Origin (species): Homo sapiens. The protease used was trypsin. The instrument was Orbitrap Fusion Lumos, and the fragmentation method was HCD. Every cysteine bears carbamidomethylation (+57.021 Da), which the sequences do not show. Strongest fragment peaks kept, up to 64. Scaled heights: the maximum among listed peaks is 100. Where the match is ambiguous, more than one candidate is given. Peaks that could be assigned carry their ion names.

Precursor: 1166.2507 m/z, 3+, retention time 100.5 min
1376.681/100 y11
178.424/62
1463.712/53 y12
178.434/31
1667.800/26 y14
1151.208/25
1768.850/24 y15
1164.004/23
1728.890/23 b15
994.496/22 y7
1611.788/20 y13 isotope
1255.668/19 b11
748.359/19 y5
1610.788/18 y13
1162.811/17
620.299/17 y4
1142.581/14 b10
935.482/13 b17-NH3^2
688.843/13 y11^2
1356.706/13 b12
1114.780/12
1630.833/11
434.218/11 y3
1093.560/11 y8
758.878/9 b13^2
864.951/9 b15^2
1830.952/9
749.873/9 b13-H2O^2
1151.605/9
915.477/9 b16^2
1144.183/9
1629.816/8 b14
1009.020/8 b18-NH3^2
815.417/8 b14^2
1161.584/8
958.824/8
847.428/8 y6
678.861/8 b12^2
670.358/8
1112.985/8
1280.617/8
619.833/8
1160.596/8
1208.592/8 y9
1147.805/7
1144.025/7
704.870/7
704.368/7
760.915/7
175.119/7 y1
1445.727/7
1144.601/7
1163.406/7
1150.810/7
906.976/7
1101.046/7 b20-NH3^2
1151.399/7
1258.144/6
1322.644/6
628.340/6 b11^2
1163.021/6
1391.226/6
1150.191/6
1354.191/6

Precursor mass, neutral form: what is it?
Result 3495.730 Da; calc: (m/z − 1.00728) × 3.

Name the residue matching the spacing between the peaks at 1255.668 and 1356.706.
Measured gap 101.038 versus residue mass 101.048: a match to threonine (T).

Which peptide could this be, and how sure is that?
EQLNLRESATITCLVTGFSPADVFVQWMQR, very strong

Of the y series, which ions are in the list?
y1, y3, y4, y5, y6, y7, y8, y9, y11, y12, y13, y14 and y15.

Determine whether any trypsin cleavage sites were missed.
Total missed: 1 (after R6).